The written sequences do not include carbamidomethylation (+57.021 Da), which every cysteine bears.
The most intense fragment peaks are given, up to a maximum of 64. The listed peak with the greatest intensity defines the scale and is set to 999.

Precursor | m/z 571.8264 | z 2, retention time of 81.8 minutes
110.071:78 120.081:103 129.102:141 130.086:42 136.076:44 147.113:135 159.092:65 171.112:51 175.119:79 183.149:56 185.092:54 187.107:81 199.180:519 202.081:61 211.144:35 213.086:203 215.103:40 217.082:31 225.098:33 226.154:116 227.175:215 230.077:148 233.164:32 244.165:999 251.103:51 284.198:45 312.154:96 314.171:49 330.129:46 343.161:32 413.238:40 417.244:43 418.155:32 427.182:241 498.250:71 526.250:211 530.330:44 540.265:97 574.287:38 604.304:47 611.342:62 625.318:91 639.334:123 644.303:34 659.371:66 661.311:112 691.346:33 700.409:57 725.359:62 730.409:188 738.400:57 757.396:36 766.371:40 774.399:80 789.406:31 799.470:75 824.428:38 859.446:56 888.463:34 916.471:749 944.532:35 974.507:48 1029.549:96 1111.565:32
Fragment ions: y(1) at 175.119 | a(2) at 199.180 | b(2) at 227.175 | b(3) at 284.198 | internal AEL at 314.171 | internal EAE at 330.129 | b(4) at 413.238 | y(3) at 417.244 | y(4) at 530.330 | y(5) at 659.371 | y(6) at 730.409 | y(7) at 859.446 | y(8) at 916.471 | y(9) at 1029.549
Proposed sequence: LLGEAELIER
Estimated confidence: 0.99
Modified residues: none | Molecular formula: C50H87N13O17 | Precursor error: +3.5 ppm | Share of listed intensity explained: 33% | Bond coverage: 8 of 9 | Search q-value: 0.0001

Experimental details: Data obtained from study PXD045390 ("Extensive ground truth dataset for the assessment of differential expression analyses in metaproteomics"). The enzyme used for digestion was trypsin. MS2 spectra: HCD, acquired on Orbitrap Exploris 480.